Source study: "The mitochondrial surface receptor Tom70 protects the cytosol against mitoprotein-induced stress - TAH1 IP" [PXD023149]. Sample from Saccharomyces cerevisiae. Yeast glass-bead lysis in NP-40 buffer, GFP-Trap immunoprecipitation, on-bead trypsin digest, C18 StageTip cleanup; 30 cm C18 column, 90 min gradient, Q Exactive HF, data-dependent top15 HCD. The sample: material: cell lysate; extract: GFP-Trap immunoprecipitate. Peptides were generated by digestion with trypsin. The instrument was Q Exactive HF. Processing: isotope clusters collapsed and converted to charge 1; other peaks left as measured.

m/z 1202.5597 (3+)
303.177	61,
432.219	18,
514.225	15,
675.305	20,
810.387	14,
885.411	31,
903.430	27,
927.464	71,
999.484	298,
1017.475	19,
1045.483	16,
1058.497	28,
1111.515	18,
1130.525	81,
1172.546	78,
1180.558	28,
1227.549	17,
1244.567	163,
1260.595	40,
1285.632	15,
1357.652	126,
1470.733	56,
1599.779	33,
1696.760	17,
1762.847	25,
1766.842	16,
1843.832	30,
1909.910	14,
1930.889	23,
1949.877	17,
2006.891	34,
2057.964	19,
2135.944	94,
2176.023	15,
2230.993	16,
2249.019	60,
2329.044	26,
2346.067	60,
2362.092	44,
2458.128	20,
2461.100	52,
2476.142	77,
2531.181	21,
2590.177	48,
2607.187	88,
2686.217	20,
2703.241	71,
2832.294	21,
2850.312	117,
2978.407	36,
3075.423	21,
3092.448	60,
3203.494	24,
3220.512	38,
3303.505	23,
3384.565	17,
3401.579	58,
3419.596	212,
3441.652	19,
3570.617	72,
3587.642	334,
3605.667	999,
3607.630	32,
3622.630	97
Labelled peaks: no ion series assigned
Potential peptides: unidentified